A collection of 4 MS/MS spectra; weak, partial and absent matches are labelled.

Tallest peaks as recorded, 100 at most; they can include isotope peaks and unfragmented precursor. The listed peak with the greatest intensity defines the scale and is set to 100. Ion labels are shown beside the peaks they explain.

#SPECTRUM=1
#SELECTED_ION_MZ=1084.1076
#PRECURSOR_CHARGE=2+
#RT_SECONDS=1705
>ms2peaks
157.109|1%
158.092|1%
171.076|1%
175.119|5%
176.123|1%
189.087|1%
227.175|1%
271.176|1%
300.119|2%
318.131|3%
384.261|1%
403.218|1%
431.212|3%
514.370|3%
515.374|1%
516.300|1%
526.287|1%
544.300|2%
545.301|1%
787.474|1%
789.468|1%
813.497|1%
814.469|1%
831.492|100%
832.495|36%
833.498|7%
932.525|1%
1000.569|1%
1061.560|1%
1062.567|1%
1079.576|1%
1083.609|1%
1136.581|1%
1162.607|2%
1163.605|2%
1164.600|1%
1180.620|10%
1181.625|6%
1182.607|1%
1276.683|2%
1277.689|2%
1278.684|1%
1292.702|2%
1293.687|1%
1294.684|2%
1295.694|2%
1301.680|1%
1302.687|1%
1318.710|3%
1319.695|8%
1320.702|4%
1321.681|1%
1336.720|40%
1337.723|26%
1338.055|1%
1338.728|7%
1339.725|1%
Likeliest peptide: no reliable match

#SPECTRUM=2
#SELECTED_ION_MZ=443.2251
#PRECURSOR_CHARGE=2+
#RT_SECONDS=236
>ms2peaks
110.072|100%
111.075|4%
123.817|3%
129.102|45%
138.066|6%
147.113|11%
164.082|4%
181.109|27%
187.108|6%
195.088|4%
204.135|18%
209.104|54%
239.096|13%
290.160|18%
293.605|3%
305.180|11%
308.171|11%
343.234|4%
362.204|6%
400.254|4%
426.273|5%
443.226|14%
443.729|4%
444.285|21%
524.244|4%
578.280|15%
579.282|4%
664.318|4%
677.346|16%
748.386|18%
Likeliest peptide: no reliable match

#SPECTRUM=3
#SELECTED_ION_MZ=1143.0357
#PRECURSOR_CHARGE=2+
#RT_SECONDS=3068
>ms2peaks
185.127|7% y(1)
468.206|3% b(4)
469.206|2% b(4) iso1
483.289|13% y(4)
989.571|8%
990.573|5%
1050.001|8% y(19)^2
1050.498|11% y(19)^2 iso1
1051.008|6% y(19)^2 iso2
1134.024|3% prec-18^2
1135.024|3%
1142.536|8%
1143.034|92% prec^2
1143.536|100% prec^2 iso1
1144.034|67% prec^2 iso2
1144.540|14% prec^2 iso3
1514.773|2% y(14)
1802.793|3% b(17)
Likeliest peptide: ADR[Label:13C(6)15N(4)]DESSPYAAMLAAQDVAQR[Label:13C(6)15N(4)]
Probability: 0.85
Alternatives: something else, 0.15
Molecular formula: C81[13C]12H149N21[15N]8O35S | Backbone bonds with an ion: 5 of 20 | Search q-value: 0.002 | Protein match: Small ribosomal subunit protein uS11 (RPS14, P62263) | Order not fixed by the main ion series: A1-D2, R3-D4, E5-S7, P8-D17, V18-Q20

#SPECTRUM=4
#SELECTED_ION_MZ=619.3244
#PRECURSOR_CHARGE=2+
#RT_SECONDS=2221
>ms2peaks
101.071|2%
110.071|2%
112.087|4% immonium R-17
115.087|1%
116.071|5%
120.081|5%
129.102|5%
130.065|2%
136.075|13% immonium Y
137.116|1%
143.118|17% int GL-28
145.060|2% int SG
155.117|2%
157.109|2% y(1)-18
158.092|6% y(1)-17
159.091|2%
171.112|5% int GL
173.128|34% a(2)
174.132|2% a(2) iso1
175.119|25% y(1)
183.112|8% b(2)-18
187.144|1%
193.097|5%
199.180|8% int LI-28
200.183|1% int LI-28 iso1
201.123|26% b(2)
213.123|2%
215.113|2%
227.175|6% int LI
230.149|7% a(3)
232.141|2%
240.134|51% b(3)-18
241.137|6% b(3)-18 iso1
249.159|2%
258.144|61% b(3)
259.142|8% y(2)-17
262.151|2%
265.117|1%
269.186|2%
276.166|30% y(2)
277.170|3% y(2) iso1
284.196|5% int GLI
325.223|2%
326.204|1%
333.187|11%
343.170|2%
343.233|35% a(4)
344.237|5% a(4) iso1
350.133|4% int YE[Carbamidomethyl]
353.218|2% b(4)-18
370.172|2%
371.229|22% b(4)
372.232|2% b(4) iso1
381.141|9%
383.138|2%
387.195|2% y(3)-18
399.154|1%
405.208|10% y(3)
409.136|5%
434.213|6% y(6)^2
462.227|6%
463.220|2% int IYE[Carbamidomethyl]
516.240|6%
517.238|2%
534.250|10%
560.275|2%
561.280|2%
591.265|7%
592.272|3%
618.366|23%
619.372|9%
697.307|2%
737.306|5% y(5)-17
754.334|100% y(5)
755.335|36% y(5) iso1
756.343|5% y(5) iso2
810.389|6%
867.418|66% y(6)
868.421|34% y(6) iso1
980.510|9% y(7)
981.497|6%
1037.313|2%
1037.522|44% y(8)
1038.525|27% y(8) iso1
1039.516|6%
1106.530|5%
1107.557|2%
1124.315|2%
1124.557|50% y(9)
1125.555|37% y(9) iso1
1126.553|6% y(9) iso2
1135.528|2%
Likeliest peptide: ISGLIYE[Carbamidomethyl]ETR
Probability: 0.40
Alternatives: something else, 0.60

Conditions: Origin (species): Homo sapiens. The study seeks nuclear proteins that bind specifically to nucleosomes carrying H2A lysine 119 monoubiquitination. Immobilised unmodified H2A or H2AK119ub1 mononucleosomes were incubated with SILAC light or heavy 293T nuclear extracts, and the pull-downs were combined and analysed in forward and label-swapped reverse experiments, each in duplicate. Sample conditions: strain: HEK293T; material: nuclear extract pull-down; extract: mononucleosome pull-down, in-gel digest; bait: H2AK119ub1 mononucleosome and unmodified H2A mononucleosome mixed. The peptides come from proteins digested with trypsin. Which instrument and fragmentation? Q Exactive and HCD.